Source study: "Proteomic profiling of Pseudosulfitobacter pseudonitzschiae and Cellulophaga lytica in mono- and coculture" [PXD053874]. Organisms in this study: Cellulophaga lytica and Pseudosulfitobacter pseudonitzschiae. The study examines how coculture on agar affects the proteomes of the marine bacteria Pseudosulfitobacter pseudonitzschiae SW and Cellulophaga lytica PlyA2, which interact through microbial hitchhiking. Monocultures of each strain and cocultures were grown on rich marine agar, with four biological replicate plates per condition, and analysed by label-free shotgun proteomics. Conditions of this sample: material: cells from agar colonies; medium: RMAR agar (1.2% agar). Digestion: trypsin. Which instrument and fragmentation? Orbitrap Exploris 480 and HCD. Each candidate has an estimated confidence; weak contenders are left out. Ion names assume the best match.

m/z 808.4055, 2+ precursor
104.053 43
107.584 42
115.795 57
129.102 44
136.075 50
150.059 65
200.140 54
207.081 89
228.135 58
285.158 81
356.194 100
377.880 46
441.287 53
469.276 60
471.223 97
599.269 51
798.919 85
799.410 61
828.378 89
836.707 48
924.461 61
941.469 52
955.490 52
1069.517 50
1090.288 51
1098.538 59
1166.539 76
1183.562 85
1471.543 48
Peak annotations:
150.059: y(1)
207.081: y(2)
228.135: b(2)
471.223: b(4)
828.378: b(7)
941.469: b(8)
1069.517: b(10)
1183.562: b(11)
1166.539: b(11)-17
200.140: a(2)
799.410: prec-18(2+)
285.158: GNI internal
356.194: IAGN internal
104.053: imm. M
Proposed peptide: NLNEVEEIAGNIIGM (99%)
Calculated mass: 1614.7923 Da; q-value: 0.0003; Species: Cellulophaga lytica; Specificity: one end was not made by the enzyme; Residues whose order the peaks leave open: N1-L2, N3-E4, V5-E7, A9-G10